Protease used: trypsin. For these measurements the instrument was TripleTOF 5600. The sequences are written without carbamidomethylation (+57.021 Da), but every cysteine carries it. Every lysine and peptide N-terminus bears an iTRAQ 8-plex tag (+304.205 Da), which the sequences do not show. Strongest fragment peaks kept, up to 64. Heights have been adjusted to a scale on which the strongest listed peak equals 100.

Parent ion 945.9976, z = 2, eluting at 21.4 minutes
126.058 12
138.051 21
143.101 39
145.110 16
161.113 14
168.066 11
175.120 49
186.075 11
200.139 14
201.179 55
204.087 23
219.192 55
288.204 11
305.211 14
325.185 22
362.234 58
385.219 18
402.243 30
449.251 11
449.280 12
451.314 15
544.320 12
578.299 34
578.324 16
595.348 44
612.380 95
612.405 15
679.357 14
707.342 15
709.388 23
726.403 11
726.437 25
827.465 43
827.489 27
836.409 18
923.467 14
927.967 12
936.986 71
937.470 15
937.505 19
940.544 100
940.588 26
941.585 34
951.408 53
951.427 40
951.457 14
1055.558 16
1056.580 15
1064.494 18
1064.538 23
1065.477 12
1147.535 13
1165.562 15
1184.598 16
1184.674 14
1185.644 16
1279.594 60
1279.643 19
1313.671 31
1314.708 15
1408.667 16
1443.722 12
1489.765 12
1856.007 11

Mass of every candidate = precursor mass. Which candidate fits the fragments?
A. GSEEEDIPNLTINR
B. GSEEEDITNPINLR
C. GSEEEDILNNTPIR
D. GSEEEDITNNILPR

(B)

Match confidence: 99%
Interpreted peaks:
175.120 → y(1)
288.204 → y(2)
305.211 → tag ion
325.185 → NPI internal
362.234 → b(1)
385.219 → y(3)-NH3
402.243 → y(3)
578.299 → b(3)
595.348 → y(5)-NH3
612.380 → y(5)
679.357 → a(4)
707.342 → b(4)
709.388 → y(6)-NH3
726.437 → y(6)
827.465 → y(7)
836.409 → b(5)
936.986 → precursor-H2O^2
937.470 → precursor-NH3^2
940.544 → y(8)
951.427 → b(6)
1064.494 → b(7)
1147.535 → b(8)-H2O
1165.562 → b(8)
1279.594 → b(9)
1313.671 → y(11)